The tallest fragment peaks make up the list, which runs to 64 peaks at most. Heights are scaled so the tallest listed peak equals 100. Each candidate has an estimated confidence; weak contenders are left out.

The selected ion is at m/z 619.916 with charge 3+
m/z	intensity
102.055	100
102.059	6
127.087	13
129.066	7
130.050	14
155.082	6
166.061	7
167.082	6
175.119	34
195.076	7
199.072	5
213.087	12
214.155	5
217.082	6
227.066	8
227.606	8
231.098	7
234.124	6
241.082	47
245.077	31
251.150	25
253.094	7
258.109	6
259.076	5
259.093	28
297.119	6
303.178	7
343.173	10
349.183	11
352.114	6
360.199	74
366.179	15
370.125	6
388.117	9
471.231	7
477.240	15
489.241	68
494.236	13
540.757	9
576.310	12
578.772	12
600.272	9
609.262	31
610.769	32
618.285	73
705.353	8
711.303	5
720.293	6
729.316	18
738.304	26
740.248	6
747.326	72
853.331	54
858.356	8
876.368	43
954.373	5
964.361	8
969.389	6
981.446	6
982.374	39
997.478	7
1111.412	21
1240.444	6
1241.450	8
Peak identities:
y1 +R 175.119
y2 +Q 303.178
y3 +G 360.199
y4 +E 489.241
y5 +E 618.285
y6 +E 747.326
y7 +E 876.368
b2 +IH 251.150
b3 +D 366.179
b4 +Q 494.236
b5 +D 609.262
b6 +E 738.304
b7 +D 853.331
b8 +E 982.374
b9 +E 1111.412
y3-17 343.173
y4-18 471.231
y5-18 600.272
y6-18 729.316
y7-18 858.356
b6-18 720.293
b8-18 964.361
a8 954.373
internal DE-28 217.082
internal DE-18 227.066
internal EE-28 231.098
internal EE-18 241.082
internal DE 245.077
internal HD 253.094
internal EE 259.093
imm. E 102.055
Top hit: IHDQDEDEEEEEGQR (confident)
Chemical formula: C72H108N22O36
Cleavages seen: 13 of 14
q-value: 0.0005
Species: Homo sapiens
Termini: one end was not made by the enzyme
Residues the ladder does not order: I1-H2

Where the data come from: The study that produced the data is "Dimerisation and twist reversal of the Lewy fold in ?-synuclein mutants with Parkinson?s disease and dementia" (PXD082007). The sample analysed here came from Homo sapiens. Sarkosyl-insoluble pellets dissolved in hexafluoroisopropanol, dried, reduced/alkylated in urea, digested with Lys-C then trypsin, desalted on C18/Poros R3 stage tips; label-free LC-MS/MS on Q Exactive Plus Orbitrap. Conditions of this sample: material: brain; extract: sarkosyl-insoluble fraction; clinical group: Parkinson's disease; method: label-free LC-MS/MS, Q Exactive Plus. Proteins were proteolysed with trypsin. The data were collected using HCD fragmentation.